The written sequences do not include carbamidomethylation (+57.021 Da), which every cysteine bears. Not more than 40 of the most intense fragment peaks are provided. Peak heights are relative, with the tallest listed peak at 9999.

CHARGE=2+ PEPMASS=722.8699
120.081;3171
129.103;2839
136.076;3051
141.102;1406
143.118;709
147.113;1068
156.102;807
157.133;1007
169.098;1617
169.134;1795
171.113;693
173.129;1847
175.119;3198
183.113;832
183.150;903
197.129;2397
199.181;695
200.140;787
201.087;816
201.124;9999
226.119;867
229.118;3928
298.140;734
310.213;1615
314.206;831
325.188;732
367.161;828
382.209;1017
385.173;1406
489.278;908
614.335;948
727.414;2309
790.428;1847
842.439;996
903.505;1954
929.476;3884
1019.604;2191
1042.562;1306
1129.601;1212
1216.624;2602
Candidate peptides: {"DISSISDIYYIR": 0.99}
Monoisotopic mass: 1443.7246 Da
Precursor mass error: +0.5 ppm
Matched intensity: 50%
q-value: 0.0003
Stretches of unproven order: D1-I2, Y9-I11
Annotated peaks: imm. Y at 136.076, y1 at 175.119, a2 at 201.124, b2 at 229.118, b3-H2O at 298.140, b4-H2O at 385.173, y4 at 614.335, y5 at 727.414, y6 at 842.439, y7 at 929.476, y8 at 1042.562, y9 at 1129.601, y10 at 1216.624

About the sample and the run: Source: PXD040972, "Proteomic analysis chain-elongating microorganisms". Sample details: organism: Clostridium kluyveri-dominated enrichment culture; material: cell pellet; medium: mineral medium. Digested with trypsin. The mass spectrometer used was Q Exactive, with HCD as the fragmentation method.